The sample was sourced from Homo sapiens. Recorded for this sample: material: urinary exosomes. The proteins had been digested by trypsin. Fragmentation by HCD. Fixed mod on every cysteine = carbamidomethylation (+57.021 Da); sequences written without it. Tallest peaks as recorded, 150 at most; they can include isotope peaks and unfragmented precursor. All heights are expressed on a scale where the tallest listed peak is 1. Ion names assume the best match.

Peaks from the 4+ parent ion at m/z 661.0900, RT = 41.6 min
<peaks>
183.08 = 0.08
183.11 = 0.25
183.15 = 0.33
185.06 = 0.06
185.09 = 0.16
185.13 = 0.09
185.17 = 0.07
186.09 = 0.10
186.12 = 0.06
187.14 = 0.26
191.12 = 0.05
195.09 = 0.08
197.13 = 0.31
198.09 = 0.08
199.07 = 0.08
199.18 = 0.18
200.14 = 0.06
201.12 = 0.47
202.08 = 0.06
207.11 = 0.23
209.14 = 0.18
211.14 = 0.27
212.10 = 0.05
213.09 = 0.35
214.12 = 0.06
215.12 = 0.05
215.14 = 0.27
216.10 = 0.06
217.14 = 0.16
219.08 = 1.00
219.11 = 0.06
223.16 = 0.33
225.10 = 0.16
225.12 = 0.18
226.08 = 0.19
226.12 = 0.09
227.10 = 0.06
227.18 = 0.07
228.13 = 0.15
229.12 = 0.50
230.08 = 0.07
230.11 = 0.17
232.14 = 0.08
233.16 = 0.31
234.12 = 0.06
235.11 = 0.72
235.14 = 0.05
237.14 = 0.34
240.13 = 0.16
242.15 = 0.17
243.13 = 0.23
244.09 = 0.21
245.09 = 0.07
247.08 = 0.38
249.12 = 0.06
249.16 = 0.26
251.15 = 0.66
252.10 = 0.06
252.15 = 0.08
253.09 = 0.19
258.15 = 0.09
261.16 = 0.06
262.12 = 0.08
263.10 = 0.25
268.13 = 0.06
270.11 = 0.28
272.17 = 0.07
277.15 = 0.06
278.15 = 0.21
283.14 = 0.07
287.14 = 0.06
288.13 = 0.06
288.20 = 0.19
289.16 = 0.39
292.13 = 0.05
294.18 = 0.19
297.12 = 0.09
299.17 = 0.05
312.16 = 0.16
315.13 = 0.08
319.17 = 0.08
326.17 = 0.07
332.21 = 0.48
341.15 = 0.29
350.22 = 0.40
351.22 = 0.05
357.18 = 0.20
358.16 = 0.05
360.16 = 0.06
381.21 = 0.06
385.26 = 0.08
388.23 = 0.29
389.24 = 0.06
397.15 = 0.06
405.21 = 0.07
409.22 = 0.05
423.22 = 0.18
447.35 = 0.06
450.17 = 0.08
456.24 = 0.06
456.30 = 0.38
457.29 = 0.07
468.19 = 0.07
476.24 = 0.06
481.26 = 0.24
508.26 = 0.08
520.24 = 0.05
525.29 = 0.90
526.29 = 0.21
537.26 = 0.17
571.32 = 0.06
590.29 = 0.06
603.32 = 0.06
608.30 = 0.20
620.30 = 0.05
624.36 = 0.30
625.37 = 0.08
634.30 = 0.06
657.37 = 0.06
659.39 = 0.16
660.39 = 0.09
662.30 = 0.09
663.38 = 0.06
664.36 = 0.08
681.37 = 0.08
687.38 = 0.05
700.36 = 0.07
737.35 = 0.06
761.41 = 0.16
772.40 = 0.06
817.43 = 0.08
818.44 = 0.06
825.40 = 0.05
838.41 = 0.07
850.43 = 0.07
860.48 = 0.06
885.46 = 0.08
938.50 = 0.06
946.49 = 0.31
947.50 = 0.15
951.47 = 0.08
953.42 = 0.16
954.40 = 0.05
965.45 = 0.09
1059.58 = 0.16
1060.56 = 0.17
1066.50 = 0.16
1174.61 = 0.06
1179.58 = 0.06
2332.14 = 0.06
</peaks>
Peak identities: 525.29 [y5], 251.15 [b2], 332.21 [b3-H2O], 350.22 [b3], 289.16 [y3], 223.16 [a2], 946.49 [y9], 624.36 [y6], 388.23 [y4], 341.15 [int. PDQ], 270.11 [int. GPD], 481.26 [b4], 526.29 [y5 isotope], 357.18 [int. DQL], 761.41 [y7], 1059.58 [y10], 947.50 [y9 isotope], 232.14 [y2], 252.15 [b2 isotope], 508.26 [y5-NH3], 681.37 [b6], 885.46 [b8], 625.37 [y6 isotope], 405.21 [int. LSFG], 700.36 [y13-NH3++], 214.12 [int. VGG], 381.21 [y7++], 663.38 [b6-H2O], 1174.61 [y11], 351.22 [b3 isotope], 292.13 [int. SFG], 358.16 [int. LQ(deam)D], 299.17 [int. LGQ]
ID: HLVMLSFGPDQLQ(deam)DLGQHVHVGGR - possible; HLVMLSFGPDQ(deam)LQDLGQHVHVGGR - possible; HLVMLSFGPDQLQDLGQHVHVGGR as its M+1 isotope - unlikely
Protein match: Protein crumbs homolog 2 (CRB2, Q5IJ48)
Protein positions: 727-750
Organism: Homo sapiens
Neutral mass: 2640.331 Da